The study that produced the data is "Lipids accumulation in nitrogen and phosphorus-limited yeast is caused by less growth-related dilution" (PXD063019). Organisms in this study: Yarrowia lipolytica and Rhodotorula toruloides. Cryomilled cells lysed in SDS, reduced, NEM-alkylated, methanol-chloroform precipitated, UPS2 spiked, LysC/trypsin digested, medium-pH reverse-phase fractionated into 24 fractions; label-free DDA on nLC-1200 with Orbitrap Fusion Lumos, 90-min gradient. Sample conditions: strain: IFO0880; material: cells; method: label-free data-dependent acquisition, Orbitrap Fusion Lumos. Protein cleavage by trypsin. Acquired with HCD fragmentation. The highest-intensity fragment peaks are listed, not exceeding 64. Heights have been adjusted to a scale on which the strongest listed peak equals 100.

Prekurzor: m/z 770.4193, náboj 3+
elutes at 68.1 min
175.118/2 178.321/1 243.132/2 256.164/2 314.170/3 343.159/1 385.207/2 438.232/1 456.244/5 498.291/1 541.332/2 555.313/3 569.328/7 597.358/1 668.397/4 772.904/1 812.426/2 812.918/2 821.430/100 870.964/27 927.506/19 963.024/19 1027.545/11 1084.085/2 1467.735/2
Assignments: 175.118 -> y1, 243.132 -> int LE, 256.164 -> b3, 314.170 -> int ALE, 343.159 -> int PASS, 385.207 -> b4, 438.232 -> b5-18, 456.244 -> b5, 541.332 -> a6, 569.328 -> b6, 668.397 -> b7, 772.904 -> y15^2, 812.426 -> y16-18^2, 812.918 -> y16-17^2, 821.430 -> y16^2, 870.964 -> y17^2, 927.506 -> y18^2, 963.024 -> y19^2, 1027.545 -> y20^2, 1084.085 -> y21^2
Hits:
#1 AALEALVPASSLSSPSARPLTDR, probability 45%
#2 AALEALVPTSSLSSPSARPLADR, probability 40%
More than one sequence is compatible with the scan.
Observed mass: 2308.236 Da